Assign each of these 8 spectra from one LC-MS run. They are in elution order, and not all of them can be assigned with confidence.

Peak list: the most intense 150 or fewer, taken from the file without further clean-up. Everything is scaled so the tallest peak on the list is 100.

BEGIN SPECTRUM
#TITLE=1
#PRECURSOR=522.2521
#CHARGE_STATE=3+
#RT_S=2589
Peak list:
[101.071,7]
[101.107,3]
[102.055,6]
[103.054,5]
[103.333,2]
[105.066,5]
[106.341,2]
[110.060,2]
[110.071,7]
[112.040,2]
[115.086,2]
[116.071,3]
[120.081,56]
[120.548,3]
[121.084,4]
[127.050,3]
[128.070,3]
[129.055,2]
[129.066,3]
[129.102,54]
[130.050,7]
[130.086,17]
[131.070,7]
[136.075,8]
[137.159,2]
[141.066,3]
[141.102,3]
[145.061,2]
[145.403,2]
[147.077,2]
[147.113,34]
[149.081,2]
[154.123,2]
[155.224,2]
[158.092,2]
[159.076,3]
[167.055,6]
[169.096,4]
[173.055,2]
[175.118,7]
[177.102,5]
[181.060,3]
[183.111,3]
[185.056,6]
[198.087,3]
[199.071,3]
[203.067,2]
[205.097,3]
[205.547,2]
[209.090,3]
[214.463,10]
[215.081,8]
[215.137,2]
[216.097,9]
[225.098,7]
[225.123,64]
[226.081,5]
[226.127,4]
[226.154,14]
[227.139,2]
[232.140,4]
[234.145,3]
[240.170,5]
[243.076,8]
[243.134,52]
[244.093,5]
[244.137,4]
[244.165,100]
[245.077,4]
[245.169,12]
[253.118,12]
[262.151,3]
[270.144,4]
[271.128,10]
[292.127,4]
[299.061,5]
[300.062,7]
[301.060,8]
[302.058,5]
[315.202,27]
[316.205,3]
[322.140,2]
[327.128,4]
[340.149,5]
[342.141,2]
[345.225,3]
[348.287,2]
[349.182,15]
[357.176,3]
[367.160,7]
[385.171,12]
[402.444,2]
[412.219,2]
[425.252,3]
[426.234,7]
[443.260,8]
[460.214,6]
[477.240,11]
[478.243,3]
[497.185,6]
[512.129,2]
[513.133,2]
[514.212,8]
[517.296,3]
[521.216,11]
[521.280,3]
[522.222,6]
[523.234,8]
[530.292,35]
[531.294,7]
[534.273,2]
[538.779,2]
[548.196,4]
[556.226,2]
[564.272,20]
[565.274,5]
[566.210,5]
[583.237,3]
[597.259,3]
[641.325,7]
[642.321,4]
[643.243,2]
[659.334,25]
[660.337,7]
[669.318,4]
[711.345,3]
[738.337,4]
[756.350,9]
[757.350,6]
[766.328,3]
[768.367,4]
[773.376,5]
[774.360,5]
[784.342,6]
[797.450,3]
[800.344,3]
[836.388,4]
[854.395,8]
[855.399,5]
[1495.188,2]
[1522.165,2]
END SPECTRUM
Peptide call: N(+0.98)GLSHSLSGFSQSSR (90%)
Elemental formula: C64H101N21O25; Theoretical neutral mass: 1563.7277 Da; Precursor mass error: +4.3 ppm; Bonds covered: 9 of 14; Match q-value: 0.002; Species: Mus musculus; Order not fixed by the main ion series: N1-G2, L3-S6, L7-S8
Peak annotations:
y1: 175.118
y2: 262.151
y3: 349.182
y4: 477.240
y5: 564.272
y6: 711.345
y7: 768.367
b2: 173.055
b6: 597.259
b9: 854.395
y1-NH3: 158.092
y4-NH3: 460.214
b9-H2O: 836.388
a2: 145.061
imm(Q): 101.071
imm(H): 110.071
imm(F): 120.081
imm(F) isotope: 121.084
y4 isotope: 478.243
y5 isotope: 565.274
b9 isotope: 855.399

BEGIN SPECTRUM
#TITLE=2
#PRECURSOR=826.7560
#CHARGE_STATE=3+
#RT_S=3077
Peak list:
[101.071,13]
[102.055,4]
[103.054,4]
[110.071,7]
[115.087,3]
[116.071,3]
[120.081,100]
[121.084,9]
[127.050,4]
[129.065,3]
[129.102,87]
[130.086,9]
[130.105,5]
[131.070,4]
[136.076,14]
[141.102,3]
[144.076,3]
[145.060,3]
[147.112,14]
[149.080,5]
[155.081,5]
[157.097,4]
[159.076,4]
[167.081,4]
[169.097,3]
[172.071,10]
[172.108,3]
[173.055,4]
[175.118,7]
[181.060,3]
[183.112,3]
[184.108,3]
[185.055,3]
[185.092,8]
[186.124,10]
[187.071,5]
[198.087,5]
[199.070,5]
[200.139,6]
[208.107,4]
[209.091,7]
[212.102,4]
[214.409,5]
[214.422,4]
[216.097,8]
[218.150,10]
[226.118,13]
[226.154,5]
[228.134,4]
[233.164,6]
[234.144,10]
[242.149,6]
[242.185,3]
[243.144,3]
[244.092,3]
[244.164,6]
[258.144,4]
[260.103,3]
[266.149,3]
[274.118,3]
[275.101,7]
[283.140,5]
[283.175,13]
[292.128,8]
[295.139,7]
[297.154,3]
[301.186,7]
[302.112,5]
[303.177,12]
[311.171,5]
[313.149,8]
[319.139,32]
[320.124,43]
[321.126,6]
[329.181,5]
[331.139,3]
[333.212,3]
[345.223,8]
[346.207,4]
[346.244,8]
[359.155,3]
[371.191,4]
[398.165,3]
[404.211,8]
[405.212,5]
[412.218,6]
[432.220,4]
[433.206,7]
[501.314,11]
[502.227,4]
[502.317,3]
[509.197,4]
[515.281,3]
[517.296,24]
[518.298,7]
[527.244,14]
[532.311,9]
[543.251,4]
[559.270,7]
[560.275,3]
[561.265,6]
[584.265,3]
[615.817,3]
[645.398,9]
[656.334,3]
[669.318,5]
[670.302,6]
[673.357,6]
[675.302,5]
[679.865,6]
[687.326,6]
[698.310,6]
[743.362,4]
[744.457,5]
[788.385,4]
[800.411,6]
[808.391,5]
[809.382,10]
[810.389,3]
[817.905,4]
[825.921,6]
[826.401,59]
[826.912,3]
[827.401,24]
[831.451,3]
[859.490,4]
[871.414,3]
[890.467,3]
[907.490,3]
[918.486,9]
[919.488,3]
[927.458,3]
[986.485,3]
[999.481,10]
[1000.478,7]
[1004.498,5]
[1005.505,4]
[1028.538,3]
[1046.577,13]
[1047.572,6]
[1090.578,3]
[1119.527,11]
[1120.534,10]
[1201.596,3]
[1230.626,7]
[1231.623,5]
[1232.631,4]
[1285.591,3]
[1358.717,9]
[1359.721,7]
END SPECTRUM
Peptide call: N(+0.98)GFIQSLKDDPSQSTNVLGEAKK selected as M+1 (90%)
Elemental formula: C106H173N29O39; Theoretical neutral mass: 2476.2445 Da; Bonds covered: 12 of 22; Species: Staphylococcus aureus; Order not fixed by the main ion series: N1-G2, S6-D9, P11-Q13, S14-N16, G19-E20, A21-K22
Peak annotations:
y1: 147.112
y3: 346.244
y5: 532.311
y6: 645.398
y7: 744.457
y10: 1046.577
y13: 1358.717
y13^2: 679.865
b2: 173.055
b3: 320.124
b4: 433.206
b5: 561.265
b9: 1004.498
b10: 1119.527
y1-H2O: 129.102
y1-NH3: 130.086
y5-NH3: 515.281
y5-NH3^2: 258.144
b3-H2O: 302.112
b5-H2O: 543.251
b7-H2O: 743.362
b9-H2O: 986.485
b12-H2O: 1285.591
a2: 145.060
a3: 292.128
a4: 405.212
internal PSQ-H2O: 295.139
internal IQS-H2O: 311.171
internal PSQ: 313.149
internal IQS: 329.181
internal KDD: 359.155
internal LGEA: 371.191
imm(Q): 101.071
imm(E): 102.055
imm(F): 120.081
imm(F) isotope: 121.084
y1-H2O isotope: 130.105
b3 isotope: 321.126
b9 isotope: 1005.505
y10 isotope: 1047.572
b10 isotope: 1120.534
y13 isotope: 1359.721

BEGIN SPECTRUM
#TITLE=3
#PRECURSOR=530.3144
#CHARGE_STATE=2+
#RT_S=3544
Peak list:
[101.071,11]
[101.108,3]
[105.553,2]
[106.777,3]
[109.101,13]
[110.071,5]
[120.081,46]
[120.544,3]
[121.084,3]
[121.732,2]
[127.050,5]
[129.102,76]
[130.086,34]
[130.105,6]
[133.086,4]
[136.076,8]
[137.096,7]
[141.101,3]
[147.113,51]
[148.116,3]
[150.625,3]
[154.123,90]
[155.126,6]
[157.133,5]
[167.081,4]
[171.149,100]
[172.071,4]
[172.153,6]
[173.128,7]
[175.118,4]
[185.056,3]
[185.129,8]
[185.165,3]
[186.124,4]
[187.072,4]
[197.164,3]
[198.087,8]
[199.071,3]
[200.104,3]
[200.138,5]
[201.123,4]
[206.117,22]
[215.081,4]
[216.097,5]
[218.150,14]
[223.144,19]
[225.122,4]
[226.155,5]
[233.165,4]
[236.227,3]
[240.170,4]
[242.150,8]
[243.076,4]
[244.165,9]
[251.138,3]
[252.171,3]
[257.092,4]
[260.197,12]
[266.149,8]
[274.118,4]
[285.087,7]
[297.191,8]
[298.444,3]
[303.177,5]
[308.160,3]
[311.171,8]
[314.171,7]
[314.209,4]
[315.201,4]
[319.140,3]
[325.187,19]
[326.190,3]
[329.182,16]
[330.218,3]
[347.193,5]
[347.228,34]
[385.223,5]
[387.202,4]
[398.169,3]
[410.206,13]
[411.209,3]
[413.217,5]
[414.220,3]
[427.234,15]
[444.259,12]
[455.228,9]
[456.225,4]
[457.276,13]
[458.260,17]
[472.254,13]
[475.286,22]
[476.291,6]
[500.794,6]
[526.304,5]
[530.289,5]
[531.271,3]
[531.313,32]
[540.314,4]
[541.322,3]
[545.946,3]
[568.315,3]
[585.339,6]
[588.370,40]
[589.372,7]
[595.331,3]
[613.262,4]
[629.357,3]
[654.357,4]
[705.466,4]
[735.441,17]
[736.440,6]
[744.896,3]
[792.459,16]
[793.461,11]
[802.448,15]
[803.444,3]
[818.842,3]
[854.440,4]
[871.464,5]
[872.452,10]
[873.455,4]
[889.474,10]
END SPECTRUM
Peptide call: VKN(-17.03)FLKEAK (70%)
Peak annotations:
y1: 147.113
y2: 218.150
y3: 347.193
y4: 475.286
y5: 588.370
y6: 735.441
b3: 325.187
b4: 472.254
b5: 585.339
y1-H2O: 129.102
y1-NH3: 130.086
y2-H2O: 200.138
y2-NH3: 201.123
y3-H2O: 329.182
y4-H2O: 457.276
y4-NH3: 458.260
b3-NH3: 308.160
b4-NH3: 455.228
b5-NH3: 568.315
a3: 297.191
a4: 444.259
imm(K): 101.108
imm(F): 120.081
imm(F) isotope: 121.084
y1-H2O isotope: 130.105
y1 isotope: 148.116
b3 isotope: 326.190
y4 isotope: 476.291
y5 isotope: 589.372
y6 isotope: 736.440

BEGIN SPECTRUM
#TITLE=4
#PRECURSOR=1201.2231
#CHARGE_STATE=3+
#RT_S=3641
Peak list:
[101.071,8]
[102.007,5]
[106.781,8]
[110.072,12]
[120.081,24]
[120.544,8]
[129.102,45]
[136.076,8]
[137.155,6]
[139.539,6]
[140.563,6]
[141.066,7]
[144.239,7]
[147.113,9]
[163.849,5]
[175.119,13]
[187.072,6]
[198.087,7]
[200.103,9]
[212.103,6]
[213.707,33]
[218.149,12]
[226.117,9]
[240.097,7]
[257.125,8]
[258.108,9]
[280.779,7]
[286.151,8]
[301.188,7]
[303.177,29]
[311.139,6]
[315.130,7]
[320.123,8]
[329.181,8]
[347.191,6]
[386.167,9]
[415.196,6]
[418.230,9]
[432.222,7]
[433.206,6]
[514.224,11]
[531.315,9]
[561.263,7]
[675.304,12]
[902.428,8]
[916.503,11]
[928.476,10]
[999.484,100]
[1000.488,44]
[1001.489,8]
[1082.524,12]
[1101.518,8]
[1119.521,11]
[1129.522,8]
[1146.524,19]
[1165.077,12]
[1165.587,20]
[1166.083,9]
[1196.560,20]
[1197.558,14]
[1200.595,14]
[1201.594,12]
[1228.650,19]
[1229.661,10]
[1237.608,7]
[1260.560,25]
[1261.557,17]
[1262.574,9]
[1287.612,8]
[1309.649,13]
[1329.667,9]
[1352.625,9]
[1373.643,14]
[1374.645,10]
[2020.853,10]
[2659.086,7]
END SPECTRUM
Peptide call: ADAQQN(+0.98)KFNKDQQSAFYEILNM(+15.99)PNLNEEQR selected as M+1 (30%) or ADAQQNKFN(+0.98)KDQQSAFYEILNM(+15.99)PNLNEEQR selected as M+1 (20%) or ADAQQN(+0.98)KFN(+0.98)KDQQSAFYEILNM(+15.99)PNLNEEQR (10%) or ADAQQN(+0.98)KFNKDQQ(+0.98)SAFYEILNM(+15.99)PNLNEEQR (5%)
Peak annotations for the leading candidate:
y1: 175.119
y2: 303.177
y3: 432.222
y4: 561.263
y5: 675.304
y7: 902.428
y8: 999.484
y9: 1146.524
y10: 1260.560
y11: 1373.643
b2: 187.072
b3: 258.108
b4: 386.167
b5: 514.224
y2-NH3: 286.151
y3-NH3: 415.196
y9-CH4SO: 1082.524
y10-CH4SO: 1196.560
y11-CH4SO: 1309.649
b3-H2O: 240.097
b10-NH3: 1129.522
internal AQ: 200.103
internal PN: 212.103
internal QQ: 257.125
internal FY: 311.139
internal DAQ: 315.130
imm(Q): 101.071
imm(F): 120.081
imm(Y): 136.076
y8 isotope: 1000.488
y8 2nd isotope: 1001.489
y10-CH4SO isotope: 1197.558
y10 isotope: 1261.557
y11 isotope: 1374.645

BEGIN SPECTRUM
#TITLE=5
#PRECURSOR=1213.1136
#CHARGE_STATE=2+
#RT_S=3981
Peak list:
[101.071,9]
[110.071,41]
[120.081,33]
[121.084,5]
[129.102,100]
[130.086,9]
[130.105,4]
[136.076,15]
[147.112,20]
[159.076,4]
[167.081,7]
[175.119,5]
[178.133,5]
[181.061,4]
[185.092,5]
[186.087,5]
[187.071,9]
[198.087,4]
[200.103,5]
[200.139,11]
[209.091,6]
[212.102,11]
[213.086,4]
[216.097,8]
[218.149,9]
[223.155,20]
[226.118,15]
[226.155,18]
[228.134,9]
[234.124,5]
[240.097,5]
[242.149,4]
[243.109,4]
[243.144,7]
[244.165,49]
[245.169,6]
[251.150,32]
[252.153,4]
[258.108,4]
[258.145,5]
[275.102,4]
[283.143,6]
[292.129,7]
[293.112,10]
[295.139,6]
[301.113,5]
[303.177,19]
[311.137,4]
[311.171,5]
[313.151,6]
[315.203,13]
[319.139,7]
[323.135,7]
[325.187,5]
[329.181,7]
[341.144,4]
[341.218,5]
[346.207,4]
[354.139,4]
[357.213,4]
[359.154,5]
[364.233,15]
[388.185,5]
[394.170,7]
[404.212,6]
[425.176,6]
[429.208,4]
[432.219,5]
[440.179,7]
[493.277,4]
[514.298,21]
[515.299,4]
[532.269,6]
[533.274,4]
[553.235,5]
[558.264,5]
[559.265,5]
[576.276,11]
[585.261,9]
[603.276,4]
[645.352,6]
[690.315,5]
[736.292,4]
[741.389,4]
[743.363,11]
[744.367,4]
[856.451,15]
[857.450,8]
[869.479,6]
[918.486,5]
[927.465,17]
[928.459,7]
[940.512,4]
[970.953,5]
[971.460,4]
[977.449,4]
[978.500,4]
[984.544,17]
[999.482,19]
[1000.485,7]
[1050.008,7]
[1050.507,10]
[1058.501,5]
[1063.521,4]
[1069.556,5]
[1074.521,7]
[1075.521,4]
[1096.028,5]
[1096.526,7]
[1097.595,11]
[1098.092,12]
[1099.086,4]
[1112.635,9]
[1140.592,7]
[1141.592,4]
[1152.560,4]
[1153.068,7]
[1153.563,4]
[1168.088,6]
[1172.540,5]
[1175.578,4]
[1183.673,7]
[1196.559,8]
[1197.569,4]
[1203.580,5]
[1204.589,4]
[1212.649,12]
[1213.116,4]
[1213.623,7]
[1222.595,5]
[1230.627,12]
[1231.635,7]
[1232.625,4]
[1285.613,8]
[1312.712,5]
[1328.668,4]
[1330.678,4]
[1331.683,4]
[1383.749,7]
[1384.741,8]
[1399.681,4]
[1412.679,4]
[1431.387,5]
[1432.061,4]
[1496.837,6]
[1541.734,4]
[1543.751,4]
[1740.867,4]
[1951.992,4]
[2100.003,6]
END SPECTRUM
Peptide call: DDPSQSANLLAEAKKLNDAQAPK selected as M+1 (75%) or DDPSQSAN(+0.98)LLAEAKKLNDAQAPK (15%) or DDPSQ(+0.98)SANLLAEAKKLNDAQAPK (5%)
Species: Staphylococcus aureus
Peak annotations for the leading candidate:
y1: 147.112
y2: 244.165
y3: 315.203
y5: 514.298
y7: 743.363
y8: 856.451
y9: 984.544
y10: 1112.635
y11: 1183.673
y12: 1312.712
y13: 1383.749
y14: 1496.837
y21^2: 1097.595
y1-H2O: 129.102
y1-NH3: 130.086
y2-H2O: 226.155
imm(Q): 101.071
y1-H2O isotope: 130.105
y2 isotope: 245.169
y5 isotope: 515.299
y7 isotope: 744.367
y8 isotope: 857.450
y21^2 isotope: 1098.092
y13 isotope: 1384.741

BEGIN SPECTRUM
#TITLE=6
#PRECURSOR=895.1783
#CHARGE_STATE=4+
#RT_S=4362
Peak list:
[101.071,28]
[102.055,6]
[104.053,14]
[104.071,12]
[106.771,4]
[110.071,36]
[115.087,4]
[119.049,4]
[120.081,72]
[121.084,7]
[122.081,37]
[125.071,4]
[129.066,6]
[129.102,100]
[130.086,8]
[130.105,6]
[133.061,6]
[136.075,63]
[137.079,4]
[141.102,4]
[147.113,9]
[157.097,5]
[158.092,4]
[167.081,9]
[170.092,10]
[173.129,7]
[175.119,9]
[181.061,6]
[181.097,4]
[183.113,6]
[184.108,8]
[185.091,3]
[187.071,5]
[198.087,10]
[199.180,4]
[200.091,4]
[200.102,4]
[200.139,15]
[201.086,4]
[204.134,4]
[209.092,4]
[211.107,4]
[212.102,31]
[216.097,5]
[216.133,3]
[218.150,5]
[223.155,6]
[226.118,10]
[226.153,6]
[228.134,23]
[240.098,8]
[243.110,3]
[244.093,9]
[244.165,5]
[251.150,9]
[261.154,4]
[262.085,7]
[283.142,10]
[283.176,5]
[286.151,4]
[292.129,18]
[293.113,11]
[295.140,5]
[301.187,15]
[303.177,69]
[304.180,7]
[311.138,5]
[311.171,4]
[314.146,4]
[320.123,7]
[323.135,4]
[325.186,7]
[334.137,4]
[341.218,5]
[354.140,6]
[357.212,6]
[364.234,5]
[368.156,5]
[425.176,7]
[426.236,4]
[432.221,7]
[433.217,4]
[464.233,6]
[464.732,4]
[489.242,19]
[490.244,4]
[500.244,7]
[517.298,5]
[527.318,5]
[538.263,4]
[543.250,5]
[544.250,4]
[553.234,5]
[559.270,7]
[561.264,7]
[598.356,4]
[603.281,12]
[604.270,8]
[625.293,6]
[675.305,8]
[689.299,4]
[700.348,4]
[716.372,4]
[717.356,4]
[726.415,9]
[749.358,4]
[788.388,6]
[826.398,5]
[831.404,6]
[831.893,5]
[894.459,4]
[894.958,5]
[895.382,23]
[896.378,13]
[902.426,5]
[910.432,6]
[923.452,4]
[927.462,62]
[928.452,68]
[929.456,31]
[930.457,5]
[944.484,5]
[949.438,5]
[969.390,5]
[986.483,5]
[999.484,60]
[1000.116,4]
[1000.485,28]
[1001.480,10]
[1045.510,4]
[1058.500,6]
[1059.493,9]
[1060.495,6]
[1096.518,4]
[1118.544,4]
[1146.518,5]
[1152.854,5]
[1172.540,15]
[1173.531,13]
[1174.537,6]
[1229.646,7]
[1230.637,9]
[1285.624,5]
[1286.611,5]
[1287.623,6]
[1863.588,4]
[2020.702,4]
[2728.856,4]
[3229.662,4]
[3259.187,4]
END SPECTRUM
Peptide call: YEDTLLLEEQPTAGENEM(+15.99)VIMRPGN(+0.98)KYEYK (35%) or YEDTLLLEEQPTAGENEMVIM(+15.99)RPGN(+0.98)KYEYK (5%)
Peak annotations for the leading candidate:
y1: 147.113
y7: 902.426
y8: 999.484
y8^2: 500.244
y10: 1286.611
y11^2: 700.348
y20^2: 1172.540
b2: 293.113
y1-H2O: 129.102
y1-NH3: 130.086
y3-H2O^2: 211.107
b5-H2O: 604.270
b6-H2O: 717.356
imm(Q): 101.071
imm(E): 102.055
imm(M): 104.053
imm(Y): 136.075
y1-H2O isotope: 130.105
imm(Y) isotope: 137.079
y8 isotope: 1000.485
y8 2nd isotope: 1001.480
y10 isotope: 1287.623

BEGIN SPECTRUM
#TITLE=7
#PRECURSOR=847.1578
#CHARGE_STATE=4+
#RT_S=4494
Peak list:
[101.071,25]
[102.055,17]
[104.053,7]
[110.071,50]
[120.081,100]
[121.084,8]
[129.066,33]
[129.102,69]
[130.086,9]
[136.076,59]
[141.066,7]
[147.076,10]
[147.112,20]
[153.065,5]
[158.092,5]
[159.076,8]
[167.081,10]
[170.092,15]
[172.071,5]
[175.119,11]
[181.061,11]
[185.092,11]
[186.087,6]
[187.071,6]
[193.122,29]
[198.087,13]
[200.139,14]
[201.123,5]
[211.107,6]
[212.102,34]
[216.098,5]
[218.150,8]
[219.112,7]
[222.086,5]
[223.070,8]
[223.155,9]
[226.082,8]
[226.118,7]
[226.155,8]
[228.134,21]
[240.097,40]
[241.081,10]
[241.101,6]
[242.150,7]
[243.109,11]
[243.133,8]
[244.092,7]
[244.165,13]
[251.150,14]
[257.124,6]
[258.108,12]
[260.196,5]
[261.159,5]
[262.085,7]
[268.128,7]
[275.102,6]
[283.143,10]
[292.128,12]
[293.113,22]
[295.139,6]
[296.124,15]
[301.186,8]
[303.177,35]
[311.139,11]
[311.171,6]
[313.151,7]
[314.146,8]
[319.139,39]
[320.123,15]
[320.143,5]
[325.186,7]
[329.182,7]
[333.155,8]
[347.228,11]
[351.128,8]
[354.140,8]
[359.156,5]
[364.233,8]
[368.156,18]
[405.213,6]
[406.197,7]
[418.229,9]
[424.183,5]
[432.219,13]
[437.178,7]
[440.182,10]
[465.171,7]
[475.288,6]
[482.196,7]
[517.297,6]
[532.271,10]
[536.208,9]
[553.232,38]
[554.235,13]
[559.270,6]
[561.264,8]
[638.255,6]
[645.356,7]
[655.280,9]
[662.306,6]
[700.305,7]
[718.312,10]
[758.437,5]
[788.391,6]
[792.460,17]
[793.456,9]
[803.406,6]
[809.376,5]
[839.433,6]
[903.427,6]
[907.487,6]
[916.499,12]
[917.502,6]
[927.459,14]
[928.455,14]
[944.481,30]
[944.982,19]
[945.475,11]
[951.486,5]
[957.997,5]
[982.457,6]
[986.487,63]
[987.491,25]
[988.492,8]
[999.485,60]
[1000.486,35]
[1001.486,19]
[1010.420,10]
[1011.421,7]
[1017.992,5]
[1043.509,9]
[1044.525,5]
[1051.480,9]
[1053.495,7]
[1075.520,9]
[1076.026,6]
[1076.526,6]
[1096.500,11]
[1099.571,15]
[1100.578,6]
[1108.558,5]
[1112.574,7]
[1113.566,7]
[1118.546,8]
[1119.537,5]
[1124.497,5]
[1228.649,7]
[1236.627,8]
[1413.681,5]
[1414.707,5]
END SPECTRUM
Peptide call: EQQNAFYEILN(+0.98)M(+15.99)PNLNEEQRN(+0.98)GFIQSLK (45%) or EQQNAFYEILNM(+15.99)PNLNEEQRN(+0.98)GFIQSLK selected as M+1 (45%)
Species: Staphylococcus aureus
Peak annotations for the leading candidate:
y1: 147.112
y2: 260.196
y3: 347.228
y4: 475.288
y7: 792.460
y8: 907.487
y16^2: 944.481
y17^2: 1017.992
y18^2: 1075.520
y26^3: 1043.509
b2: 258.108
b6: 718.312
b8: 1010.420
y1-H2O: 129.102
y1-NH3: 130.086
b2-H2O: 240.097
b2-NH3: 241.081
b3-H2O: 368.156
b4-H2O: 482.196
b5-H2O: 553.232
b6-H2O: 700.305
a1: 102.055
internal IQS-H2O: 311.171
internal QNA: 314.146
internal N(+0.98)GF: 320.123
internal PNL: 325.186
internal IQS: 329.182
internal NAF: 333.155
internal YEI: 406.197
internal FYE: 440.182
imm(Q): 101.071
imm(M): 104.053
imm(F): 120.081
imm(Y): 136.076
imm(F) isotope: 121.084
b2-H2O isotope: 241.101
b5-H2O isotope: 554.235
y7 isotope: 793.456
y16^2 isotope: 944.982
y16^2 2nd isotope: 945.475
b8 isotope: 1011.421
y18^2 isotope: 1076.026
y18^2 2nd isotope: 1076.526

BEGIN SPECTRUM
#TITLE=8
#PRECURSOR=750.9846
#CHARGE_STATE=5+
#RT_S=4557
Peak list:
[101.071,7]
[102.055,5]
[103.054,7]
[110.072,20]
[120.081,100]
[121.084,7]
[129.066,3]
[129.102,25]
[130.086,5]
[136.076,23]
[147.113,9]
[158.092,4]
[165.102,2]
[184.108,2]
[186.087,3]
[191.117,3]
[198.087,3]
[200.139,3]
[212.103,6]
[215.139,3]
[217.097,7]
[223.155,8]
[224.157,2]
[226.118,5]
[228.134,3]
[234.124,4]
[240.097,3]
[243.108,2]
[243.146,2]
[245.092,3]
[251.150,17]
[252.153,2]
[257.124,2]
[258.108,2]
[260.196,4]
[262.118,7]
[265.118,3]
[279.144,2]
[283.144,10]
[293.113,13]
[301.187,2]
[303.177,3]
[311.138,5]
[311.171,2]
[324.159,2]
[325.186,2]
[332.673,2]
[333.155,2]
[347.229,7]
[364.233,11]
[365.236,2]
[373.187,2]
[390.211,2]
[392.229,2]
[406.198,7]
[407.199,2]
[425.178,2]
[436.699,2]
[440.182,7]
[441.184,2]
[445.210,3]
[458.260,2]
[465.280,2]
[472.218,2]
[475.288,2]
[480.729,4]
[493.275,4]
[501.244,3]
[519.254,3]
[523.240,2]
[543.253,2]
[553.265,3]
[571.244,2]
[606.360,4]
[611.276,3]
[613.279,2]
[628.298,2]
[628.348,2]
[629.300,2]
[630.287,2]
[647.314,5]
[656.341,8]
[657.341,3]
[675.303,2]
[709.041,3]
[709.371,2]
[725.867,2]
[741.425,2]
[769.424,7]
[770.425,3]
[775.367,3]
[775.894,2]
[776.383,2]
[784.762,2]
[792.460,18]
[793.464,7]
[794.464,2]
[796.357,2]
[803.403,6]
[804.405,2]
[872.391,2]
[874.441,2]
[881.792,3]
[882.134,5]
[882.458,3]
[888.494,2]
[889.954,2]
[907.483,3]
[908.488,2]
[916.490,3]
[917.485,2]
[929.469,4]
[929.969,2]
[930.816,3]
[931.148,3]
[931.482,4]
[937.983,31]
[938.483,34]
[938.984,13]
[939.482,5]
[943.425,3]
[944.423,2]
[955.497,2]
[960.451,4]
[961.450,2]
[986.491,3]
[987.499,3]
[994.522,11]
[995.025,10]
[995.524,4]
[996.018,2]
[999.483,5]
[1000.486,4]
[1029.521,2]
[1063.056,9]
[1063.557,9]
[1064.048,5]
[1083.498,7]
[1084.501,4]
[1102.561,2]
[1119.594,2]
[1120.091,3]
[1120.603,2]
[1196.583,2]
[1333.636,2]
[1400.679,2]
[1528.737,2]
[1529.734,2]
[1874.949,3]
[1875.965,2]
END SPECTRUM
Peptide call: FNKEQQNAFYEILHLPNLTEEQRN(+0.98)GFIQSLK selected as M+1 (90%)
Elemental formula: C169H257N45O52; Theoretical neutral mass: 3748.8849 Da; Bonds covered: 19 of 30; Species: Staphylococcus aureus; Order not fixed by the main ion series: F1-N2, Y10-I12, P16-L18, T19-R23, G25-I27
Peak annotations:
y1: 147.113
y2: 260.196
y3: 347.229
y4: 475.288
y7: 792.460
y8: 907.483
y13^2: 775.894
y16: 1874.949
y16^2: 937.983
y17^2: 994.522
y18^2: 1063.056
y18^3: 709.041
y19^2: 1119.594
y22^3: 881.792
y23^3: 930.816
b2: 262.118
b3: 390.211
b4: 519.254
b5: 647.314
b5^2: 324.159
b6: 775.367
b7^2: 445.210
b8: 960.451
b8^2: 480.729
y1-H2O: 129.102
y1-NH3: 130.086
y4-NH3: 458.260
b2-NH3: 245.092
b3-NH3: 373.187
b4-H2O: 501.244
b5-H2O: 629.300
b5-NH3: 630.287
b7-NH3: 872.391
b7-NH3^2: 436.699
b8-NH3: 943.425
b8-NH3^2: 472.218
b15-H2O^2: 929.469
a2: 234.124
internal NA-CO: 158.092
internal PN-CO: 184.108
internal NA: 186.087
internal NL-CO: 200.139
internal PN: 212.103
internal LT: 215.139
internal LH-CO: 223.155
internal NL: 228.134
internal EQ-H2O: 240.097
internal QN: 243.108
internal NK: 243.146
internal LH: 251.150
internal QQ: 257.124
internal EQ: 258.108
internal YE-CO: 265.118
internal FY-CO: 283.144
internal YE: 293.113
internal FY: 311.138
internal LPN: 325.186
internal NAF: 333.155
internal ILH: 364.233
internal YEI: 406.198
internal FYE: 440.182
internal EILH: 493.275
internal EEQR: 543.253
internal FYEI: 553.265
imm(Q): 101.071
imm(E): 102.055
imm(H): 110.072
imm(F): 120.081
imm(Y): 136.076
imm(F) isotope: 121.084
internal LH-CO isotope: 224.157
internal LH isotope: 252.153
internal ILH isotope: 365.236
internal YEI isotope: 407.199
internal FYE isotope: 441.184
y18^3 isotope: 709.371
y7 isotope: 793.464
y7 2nd isotope: 794.464
y22^3 isotope: 882.134
y8 isotope: 908.488
b15-H2O^2 isotope: 929.969
y23^3 isotope: 931.148
y23^3 2nd isotope: 931.482
y16^2 isotope: 938.483
y16^2 2nd isotope: 938.984
y16^2 3rd isotope: 939.482
b8-NH3 isotope: 944.423
b8 isotope: 961.450
y17^2 isotope: 995.025
y17^2 2nd isotope: 995.524
y17^2 3rd isotope: 996.018
y18^2 isotope: 1063.557
y19^2 isotope: 1120.091
y16 isotope: 1875.965

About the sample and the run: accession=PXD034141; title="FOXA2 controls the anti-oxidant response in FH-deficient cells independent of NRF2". Sample: Mus musculus. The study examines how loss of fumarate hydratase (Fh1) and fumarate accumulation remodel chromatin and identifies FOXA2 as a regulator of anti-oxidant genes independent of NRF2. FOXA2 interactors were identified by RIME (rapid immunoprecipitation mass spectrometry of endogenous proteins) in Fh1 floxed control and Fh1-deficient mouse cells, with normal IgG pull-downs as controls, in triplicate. Sample details: strain: Fh1-/- clone 1 cell line; material: cells; genotype: Fh1 knockout; treatment: normal IgG pull-down; time: 48 hours culture; extract: RIME immunoprecipitation, on-bead tryptic digest. For digestion, trypsin was used. Data were collected with HCD fragmentation on Q Exactive HF.